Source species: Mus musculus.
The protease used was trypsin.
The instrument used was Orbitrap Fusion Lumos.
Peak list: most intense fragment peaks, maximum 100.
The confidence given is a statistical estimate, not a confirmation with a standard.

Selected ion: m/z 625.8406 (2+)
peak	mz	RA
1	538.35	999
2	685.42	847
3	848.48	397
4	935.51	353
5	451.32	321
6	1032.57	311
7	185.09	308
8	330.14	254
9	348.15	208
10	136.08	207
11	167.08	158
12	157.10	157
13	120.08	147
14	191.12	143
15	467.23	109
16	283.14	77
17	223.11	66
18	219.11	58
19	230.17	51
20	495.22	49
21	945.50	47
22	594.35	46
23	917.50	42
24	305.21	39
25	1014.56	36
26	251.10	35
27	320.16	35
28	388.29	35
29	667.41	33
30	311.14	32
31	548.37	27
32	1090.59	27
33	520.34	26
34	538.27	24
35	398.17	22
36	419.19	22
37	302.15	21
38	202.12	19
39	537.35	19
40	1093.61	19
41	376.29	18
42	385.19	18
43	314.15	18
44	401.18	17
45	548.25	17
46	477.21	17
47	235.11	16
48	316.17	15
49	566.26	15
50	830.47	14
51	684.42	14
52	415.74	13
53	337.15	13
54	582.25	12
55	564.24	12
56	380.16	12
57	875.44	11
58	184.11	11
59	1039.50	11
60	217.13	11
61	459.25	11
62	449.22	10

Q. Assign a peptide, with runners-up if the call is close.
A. AFPSYFSK[TMTpro]
Probability: 99%
Close rivals: none in contention

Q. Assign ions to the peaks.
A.
| m/z | ion |
|---|---|
| 120.08 | imm(F) |
| 136.08 | imm(Y) |
| 157.10 | internal PS-CO |
| 167.08 | internal PS-H2O |
| 185.09 | internal PS |
| 191.12 | a2 |
| 219.11 | b2 |
| 223.11 | internal SY-CO |
| 235.11 | internal FS |
| 251.10 | internal SY |
| 283.14 | internal YF-CO |
| 305.21 | intact tag |
| 311.14 | internal YF |
| 316.17 | b3 |
| 330.14 | internal PSY-H2O |
| 348.15 | internal PSY |
| 380.16 | internal SYF-H2O |
| 385.19 | b4-H2O |
| 398.17 | internal SYF |
| 415.74 | y4-H2O++ |
| 451.32 | y1 |
| 459.25 | y5-H2O++ |
| 495.22 | internal FPSY |
| 520.34 | y2-H2O |
| 538.35 | y2 |
| 548.25 | b5-H2O |
| 566.26 | b5 |
| 582.25 | internal PSYFS |
| 667.41 | y3-H2O |
| 685.42 | y3 |
| 830.47 | y4-H2O |
| 848.48 | y4 |
| 917.50 | y5-H2O |
| 935.51 | y5 |
| 1014.56 | y6-H2O |
| 1032.57 | y6 |

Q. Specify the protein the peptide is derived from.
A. Cytochrome b-c1 complex subunit 8 (Uqcrq, Q9CQ69), residues 26 to 33.